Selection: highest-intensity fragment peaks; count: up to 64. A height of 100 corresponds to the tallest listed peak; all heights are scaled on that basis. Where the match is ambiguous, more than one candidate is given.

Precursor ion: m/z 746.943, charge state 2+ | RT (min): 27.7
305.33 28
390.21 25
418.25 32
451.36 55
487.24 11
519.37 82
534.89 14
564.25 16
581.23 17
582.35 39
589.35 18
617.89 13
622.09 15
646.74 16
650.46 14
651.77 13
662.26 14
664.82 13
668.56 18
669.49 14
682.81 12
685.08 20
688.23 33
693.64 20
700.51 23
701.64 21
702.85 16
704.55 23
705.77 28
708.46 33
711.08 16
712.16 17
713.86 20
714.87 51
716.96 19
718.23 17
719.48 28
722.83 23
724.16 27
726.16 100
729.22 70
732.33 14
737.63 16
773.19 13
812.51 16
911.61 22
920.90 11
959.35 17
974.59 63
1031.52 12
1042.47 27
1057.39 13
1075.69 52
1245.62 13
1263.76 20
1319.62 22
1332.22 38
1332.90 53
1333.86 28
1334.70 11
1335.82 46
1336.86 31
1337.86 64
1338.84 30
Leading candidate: (tmtpro)-ITPSHAMK(tmtpro) (confidence 0.85); else none of these (confidence 0.15)
Mods: a TMTpro tag on the N-terminus and a TMTpro tag on K8
Cleavages seen: 4 of 7
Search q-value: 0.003
Taxon: Homo sapiens
Order not fixed by the main ion series: P3-A6
Annotation:
418.25 b1
451.36 y1
519.37 b2
582.35 y2
812.51 a5
911.61 b6
974.59 y6
1042.47 b7
1075.69 y7

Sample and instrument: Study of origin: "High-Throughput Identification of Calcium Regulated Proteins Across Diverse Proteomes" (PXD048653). The specimen is from Homo sapiens. Experimental condition: strain: HEK293T; material: cell lysate, soluble fraction after heating; treatment: thermal gradient 42-62 °C (PISA); fraction: 2. Cleavage enzyme: trypsin. Note that the data were acquired on Orbitrap Eclipse with CID fragmentation. Fragment masses are of low resolution, good to about 0.5 m/z.